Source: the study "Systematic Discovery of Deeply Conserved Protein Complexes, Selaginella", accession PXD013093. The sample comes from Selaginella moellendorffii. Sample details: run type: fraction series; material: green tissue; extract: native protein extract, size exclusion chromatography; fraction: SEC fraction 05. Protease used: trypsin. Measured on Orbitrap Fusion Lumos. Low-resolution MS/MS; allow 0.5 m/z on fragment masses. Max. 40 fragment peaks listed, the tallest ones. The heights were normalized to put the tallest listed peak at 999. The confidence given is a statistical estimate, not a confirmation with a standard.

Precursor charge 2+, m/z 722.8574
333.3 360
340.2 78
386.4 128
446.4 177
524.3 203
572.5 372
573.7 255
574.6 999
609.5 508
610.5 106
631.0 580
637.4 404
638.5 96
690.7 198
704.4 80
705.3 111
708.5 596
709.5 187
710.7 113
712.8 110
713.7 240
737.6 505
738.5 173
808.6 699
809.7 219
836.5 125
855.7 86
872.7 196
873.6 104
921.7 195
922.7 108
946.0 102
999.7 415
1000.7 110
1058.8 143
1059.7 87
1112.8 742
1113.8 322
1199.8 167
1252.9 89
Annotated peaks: y3 at 333.3, y4 at 446.4, y5 at 609.5, y6 at 737.6, y7 at 808.6, y8 at 921.7, y10++ at 574.6, b5 at 524.3, b6 at 637.4, b7 at 708.5, b8 at 836.5, b9 at 999.7, b10 at 1112.8, b11 at 1199.8, y5 iso1 at 610.5, b6 iso1 at 638.5, b7 iso1 at 709.5, y6 iso1 at 738.5, y7 iso1 at 809.7, y8 iso1 at 922.7, b9 iso1 at 1000.7, b10 iso1 at 1113.8
Possible sequences:
* (pyro)-QGEPELAQYISAR [99%]
Chemical formula: C63H97N17O22; Calculated monoisotopic mass: 1443.6994 Da; Mass error: +0.6 ppm; Intensity explained: 71%; Bonds covered: 8 of 12; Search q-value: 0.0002